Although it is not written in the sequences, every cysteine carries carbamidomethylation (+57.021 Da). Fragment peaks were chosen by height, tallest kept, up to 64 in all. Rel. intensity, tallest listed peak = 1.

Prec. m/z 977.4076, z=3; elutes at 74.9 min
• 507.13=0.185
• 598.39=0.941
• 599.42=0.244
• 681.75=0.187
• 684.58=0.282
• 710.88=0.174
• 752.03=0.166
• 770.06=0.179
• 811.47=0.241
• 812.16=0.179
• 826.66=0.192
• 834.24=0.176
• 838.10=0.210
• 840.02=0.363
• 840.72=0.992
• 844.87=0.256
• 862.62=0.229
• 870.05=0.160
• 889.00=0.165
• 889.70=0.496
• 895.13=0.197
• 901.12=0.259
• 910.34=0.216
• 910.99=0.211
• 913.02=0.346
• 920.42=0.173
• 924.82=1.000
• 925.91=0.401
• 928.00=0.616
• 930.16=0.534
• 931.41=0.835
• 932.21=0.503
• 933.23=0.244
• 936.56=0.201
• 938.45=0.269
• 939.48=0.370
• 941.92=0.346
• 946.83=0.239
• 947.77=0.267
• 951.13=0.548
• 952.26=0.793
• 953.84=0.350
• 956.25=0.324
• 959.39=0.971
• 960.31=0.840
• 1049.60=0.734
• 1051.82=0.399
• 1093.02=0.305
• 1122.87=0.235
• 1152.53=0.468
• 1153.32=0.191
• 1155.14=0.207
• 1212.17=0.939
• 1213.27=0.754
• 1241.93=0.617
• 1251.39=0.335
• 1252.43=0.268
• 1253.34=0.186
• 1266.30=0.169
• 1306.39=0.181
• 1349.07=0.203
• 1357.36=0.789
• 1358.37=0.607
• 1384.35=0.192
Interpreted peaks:
507.13 y4
1152.53 y9
834.24 b7
889.70 b15++
1349.07 b22++
840.72 y14++ or b14++
1251.39 b10 or y10
Candidate peptides:
* IDCN[Deamidated]GCLCQESNNLVCEENLCLSK, probability 0.30
* IDCNGCLCQESN[Deamidated]NLVCEENLCLSK, probability 0.10
* IDCNGCLCQESNN[Deamidated]LVCEENLCLSK, probability 0.10
Precursor neutral mass: 2929.201 Da

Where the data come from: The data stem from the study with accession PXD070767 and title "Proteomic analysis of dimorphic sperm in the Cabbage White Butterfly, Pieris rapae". In terms of species, the sample is from Pieris rapae rapae. Experimental condition: health: wild-caught adult male. The digesting enzyme was trypsin. These are CID spectra acquired on Orbitrap Fusion Lumos. Fragment m/z values are accurate only to about 0.5.